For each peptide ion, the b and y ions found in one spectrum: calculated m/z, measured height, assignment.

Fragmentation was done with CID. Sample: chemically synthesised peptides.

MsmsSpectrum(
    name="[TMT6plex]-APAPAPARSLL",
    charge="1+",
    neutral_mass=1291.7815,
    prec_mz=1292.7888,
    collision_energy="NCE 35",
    mz_array=[398.260, 469.297, 488.319, 559.356, 566.350, 637.387, 656.409, 727.446, 734.440, 805.477, 824.499, 895.536, 961.578, 992.589, 1048.610, 1161.694],
    intensity_array=[40, 430, 60, 20, 70, 1000, 290, 30, 20, 210, 580, 80, 770, 990, 500, 690],
    label=["b2", "b3", "y4", "y5", "b4", "b5", "y6", "y7", "b6", "b7", "y8", "y9", "b8", "y10", "b9", "b10"]
)

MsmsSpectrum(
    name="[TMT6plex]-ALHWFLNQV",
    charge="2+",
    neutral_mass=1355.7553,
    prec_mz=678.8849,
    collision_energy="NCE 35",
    mz_array=[246.145, 301.207, 360.188, 369.218, 414.291, 442.753, 473.272, 499.295, 551.350, 556.316, 620.340, 737.430, 806.420, 884.498, 943.478, 997.582, 1111.625],
    intensity_array=[10, 10, 40, 20, 30, 80, 30, 80, 110, 200, 1000, 90, 40, 110, 10, 140, 60],
    label=["y2", "b1", "y3", "b4^2", "b2", "b5^2", "y4", "b6^2", "b3", "b7^2", "y5", "b4", "y6", "b5", "y7", "b6", "b7"]
)

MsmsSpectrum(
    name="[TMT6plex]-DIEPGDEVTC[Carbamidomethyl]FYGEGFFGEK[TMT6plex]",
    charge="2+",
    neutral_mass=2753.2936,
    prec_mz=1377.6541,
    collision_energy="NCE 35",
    mz_array=[458.281, 505.318, 562.340, 587.324, 684.377, 709.408, 741.398, 856.477, 913.498, 985.468, 1035.969, 1042.541, 1084.536, 1099.562, 1149.017, 1185.584, 1262.625, 1345.614, 1409.694, 1492.683, 1569.724, 1655.746, 1670.772, 1712.768, 1769.841, 1841.810, 1898.883],
    intensity_array=[140, 30, 190, 720, 40, 180, 60, 1000, 590, 310, 20, 110, 280, 640, 20, 110, 380, 150, 250, 150, 240, 230, 390, 60, 150, 190, 590],
    label=["b2", "y2", "y3", "b3", "b4", "y4", "b5", "y5", "y6", "b7", "y16^2", "y7", "b8", "y8", "y18^2", "b9", "y9", "b10", "y10", "b11", "y11", "b12", "y12", "b13", "y13", "b14", "y14"]
)

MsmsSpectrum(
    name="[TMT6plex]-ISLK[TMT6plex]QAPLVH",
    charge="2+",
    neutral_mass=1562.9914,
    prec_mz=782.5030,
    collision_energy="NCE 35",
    mz_array=[255.145, 343.254, 430.286, 465.282, 514.847, 536.319, 543.370, 550.366, 598.892, 611.379, 655.434, 664.378, 704.968, 900.628, 1021.636, 1028.687, 1099.724, 1221.752, 1309.861, 1408.929],
    intensity_array=[20, 30, 10, 90, 70, 50, 20, 240, 70, 20, 810, 20, 1000, 50, 20, 80, 220, 50, 50, 170],
    label=["y2", "b1", "b2", "y4", "b5^2", "y5", "b3", "b6^2", "b7^2", "y9^2", "b8^2", "y6", "b9^2", "b4", "y7", "b5", "b6", "y9", "b8", "b9"]
)

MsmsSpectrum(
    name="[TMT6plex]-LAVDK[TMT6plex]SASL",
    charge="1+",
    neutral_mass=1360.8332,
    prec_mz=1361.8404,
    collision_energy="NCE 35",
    mz_array=[414.291, 513.360, 628.387, 734.461, 849.488, 948.556, 985.645, 1019.593, 1072.677, 1143.714, 1230.746],
    intensity_array=[50, 80, 600, 1000, 230, 130, 590, 420, 520, 730, 680],
    label=["b2", "b3", "b4", "y5", "y6", "y7", "b5", "y8", "b6", "b7", "b8"]
)

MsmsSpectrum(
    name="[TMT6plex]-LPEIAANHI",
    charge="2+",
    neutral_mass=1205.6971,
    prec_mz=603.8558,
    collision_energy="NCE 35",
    mz_array=[269.161, 343.254, 383.204, 384.206, 454.241, 525.278, 538.309, 569.350, 638.362, 682.434, 753.471, 824.508, 864.457, 938.551, 1075.610],
    intensity_array=[190, 270, 70, 20, 60, 310, 1000, 190, 90, 190, 250, 340, 270, 940, 10],
    label=["y2", "b1", "y3", "y7^2", "y4", "y5", "b8^2", "b3", "y6", "b4", "b5", "b6", "y8", "b7", "b8"]
)

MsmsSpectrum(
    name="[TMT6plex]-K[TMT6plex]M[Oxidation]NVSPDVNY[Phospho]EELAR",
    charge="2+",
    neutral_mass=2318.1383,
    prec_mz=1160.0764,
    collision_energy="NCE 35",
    mz_array=[359.240, 488.283, 587.428, 617.325, 643.277, 673.381, 730.403, 734.464, 736.327, 848.506, 851.917, 860.355, 916.439, 947.575, 974.398, 980.960, 1034.607, 1037.502, 1073.021, 1073.466, 1131.660, 1188.493, 1246.687, 1285.546, 1345.755, 1372.578, 1459.798, 1471.646, 1585.689, 1702.828, 1732.725, 1831.870, 1960.913],
    intensity_array=[60, 70, 190, 70, 10, 30, 70, 90, 110, 100, 40, 240, 50, 290, 100, 30, 420, 60, 160, 1000, 80, 110, 440, 320, 60, 860, 30, 70, 90, 10, 30, 30, 30],
    label=["y3", "y4", "b1", "y5", "y10^2", "b8^2", "b9^2", "b2", "y12^2", "b3", "b10^2", "y6", "b11^2", "b4", "y7", "b12^2", "b5", "b13^2", "b14^2", "y8", "b6", "y9", "b7", "y10", "b8", "y11", "b9", "y12", "y13", "b10", "y14", "b11", "b12"]
)

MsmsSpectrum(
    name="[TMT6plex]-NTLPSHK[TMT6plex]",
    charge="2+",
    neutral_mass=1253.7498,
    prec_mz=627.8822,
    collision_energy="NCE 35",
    mz_array=[344.213, 349.213, 376.276, 445.261, 513.335, 558.345, 600.367, 655.398, 697.419, 742.430, 810.503, 879.489, 911.551],
    intensity_array=[100, 20, 260, 280, 120, 570, 160, 30, 1000, 60, 140, 110, 100],
    label=["b1", "y4^2", "y1", "b2", "y2", "b3", "y3", "b4", "y4", "b5", "y5", "b6", "y6"]
)

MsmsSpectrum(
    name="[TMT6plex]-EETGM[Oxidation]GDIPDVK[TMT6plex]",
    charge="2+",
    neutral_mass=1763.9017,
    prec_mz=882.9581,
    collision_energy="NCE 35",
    mz_array=[359.213, 376.276, 475.344, 488.255, 589.303, 590.371, 646.325, 687.424, 793.360, 800.508, 850.381, 915.535, 965.408, 972.556, 1078.492, 1119.592, 1176.613, 1277.661, 1290.572, 1389.641, 1406.703],
    intensity_array=[70, 180, 1000, 120, 80, 60, 50, 580, 60, 830, 220, 30, 690, 70, 340, 20, 40, 60, 570, 90, 30],
    label=["b1", "y1", "y2", "b2", "b3", "y3", "b4", "y4", "b5", "y5", "b6", "y6", "b7", "y7", "b8", "y8", "y9", "y10", "b10", "b11", "y11"]
)

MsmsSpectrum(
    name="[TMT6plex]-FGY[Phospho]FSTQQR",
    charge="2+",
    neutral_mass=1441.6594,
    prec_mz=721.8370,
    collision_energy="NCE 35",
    mz_array=[266.646, 303.178, 377.239, 383.696, 431.236, 434.260, 505.211, 532.284, 533.721, 619.316, 677.290, 766.384, 824.358, 911.390, 1009.414, 1012.438, 1066.435, 1140.496, 1268.555],
    intensity_array=[290, 340, 940, 20, 350, 210, 870, 410, 130, 240, 460, 260, 790, 290, 260, 110, 1000, 550, 620],
    label=["y4^2", "y2", "b1", "y6^2", "y3", "b2", "y7^2", "y4", "y8^2", "y5", "b3", "y6", "b4", "b5", "y7", "b6", "y8", "b7", "b8"]
)

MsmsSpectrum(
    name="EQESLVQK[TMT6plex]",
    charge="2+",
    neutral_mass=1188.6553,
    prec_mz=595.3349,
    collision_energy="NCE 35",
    mz_array=[258.108, 358.747, 376.276, 387.151, 402.263, 466.784, 474.183, 504.334, 530.814, 587.267, 603.403, 686.336, 716.487, 803.519, 814.394, 932.561],
    intensity_array=[40, 100, 580, 20, 30, 60, 70, 1000, 50, 230, 500, 200, 120, 120, 160, 60],
    label=["b2", "y4^2", "y1", "b3", "y5^2", "y6^2", "b4", "y2", "y7^2", "b5", "y3", "b6", "y4", "y5", "b7", "y6"]
)

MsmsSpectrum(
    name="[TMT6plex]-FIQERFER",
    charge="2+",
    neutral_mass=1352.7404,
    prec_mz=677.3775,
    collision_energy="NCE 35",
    mz_array=[304.162, 377.239, 451.230, 452.266, 489.262, 490.323, 525.800, 590.322, 607.331, 618.381, 736.374, 747.424, 864.432, 903.525, 977.516, 1050.593, 1179.636],
    intensity_array=[20, 150, 190, 210, 40, 130, 90, 1000, 310, 180, 30, 550, 50, 70, 70, 40, 760],
    label=["y2", "b1", "y3", "b5^2", "y7^2", "b2", "b6^2", "b7^2", "y4", "b3", "y5", "b4", "y6", "b5", "y7", "b6", "b7"]
)

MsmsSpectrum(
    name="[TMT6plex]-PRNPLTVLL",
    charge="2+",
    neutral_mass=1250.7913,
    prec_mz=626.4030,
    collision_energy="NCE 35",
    mz_array=[245.186, 404.256, 445.302, 454.779, 483.324, 504.314, 560.856, 597.367, 655.439, 807.504, 908.552, 1007.620, 1120.704],
    intensity_array=[40, 40, 50, 200, 10, 830, 1000, 50, 20, 40, 80, 190, 20],
    label=["y2", "b5^2", "y4", "b6^2", "b2", "b7^2", "b8^2", "b3", "y6", "b5", "b6", "b7", "b8"]
)

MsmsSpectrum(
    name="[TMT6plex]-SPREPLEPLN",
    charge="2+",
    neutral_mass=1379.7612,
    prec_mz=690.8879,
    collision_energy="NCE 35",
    mz_array=[246.145, 317.202, 343.198, 398.729, 414.255, 455.271, 472.240, 484.264, 519.793, 532.790, 568.319, 570.356, 585.324, 624.861, 699.399, 796.451, 811.420, 909.536, 1038.578, 1064.573, 1135.631, 1248.715],
    intensity_array=[30, 120, 180, 30, 30, 160, 80, 20, 1000, 60, 390, 80, 100, 600, 110, 20, 30, 90, 520, 170, 10, 50],
    label=["y2", "b1", "y3", "b5^2", "b2", "b6^2", "y4", "y8^2", "b7^2", "y9^2", "b8^2", "b3", "y5", "b9^2", "b4", "b5", "y7", "b6", "b7", "y9", "b8", "b9"]
)